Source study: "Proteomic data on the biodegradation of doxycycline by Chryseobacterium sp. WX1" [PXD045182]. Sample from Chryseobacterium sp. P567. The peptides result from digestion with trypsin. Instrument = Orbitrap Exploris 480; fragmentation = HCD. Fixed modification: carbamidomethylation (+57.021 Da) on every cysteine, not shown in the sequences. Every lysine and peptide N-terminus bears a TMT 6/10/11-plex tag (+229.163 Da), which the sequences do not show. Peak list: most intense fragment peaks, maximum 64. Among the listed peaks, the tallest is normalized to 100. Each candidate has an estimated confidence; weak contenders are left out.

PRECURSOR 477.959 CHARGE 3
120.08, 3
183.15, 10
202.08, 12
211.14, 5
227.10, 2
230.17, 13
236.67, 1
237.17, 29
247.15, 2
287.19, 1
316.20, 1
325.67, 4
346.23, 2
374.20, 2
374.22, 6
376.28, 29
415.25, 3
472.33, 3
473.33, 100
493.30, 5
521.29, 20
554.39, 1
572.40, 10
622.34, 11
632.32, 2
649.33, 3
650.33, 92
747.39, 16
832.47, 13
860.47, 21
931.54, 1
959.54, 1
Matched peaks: {"376.28": "y1 +K", "473.33": "y2 +P", "237.17": "y2++", "572.40": "y3 +V", "287.19": "b1 +G", "374.22": "b2 +S", "521.29": "b3 +F", "650.33": "b4 +E", "747.39": "b5 +P", "860.47": "b6 +I", "959.54": "b7 +V", "554.39": "y3-H2O", "632.32": "b4-H2O", "346.23": "a2", "493.30": "a3", "622.34": "a4", "832.47": "a6", "931.54": "a7", "183.15": "internal-PI-CO", "211.14": "internal-PI", "227.10": "internal-EP", "120.08": "immonium F", "230.17": "intact tag"}
Best candidate: GSFEPIVPK
Chance of being right: 99%
Molecular formula: C62[13C]8H112N12[15N]2O17
Theoretical neutral mass: 1430.8539 Da
Explained intensity: 93%
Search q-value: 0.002
Neutral mass: 1430.855 Da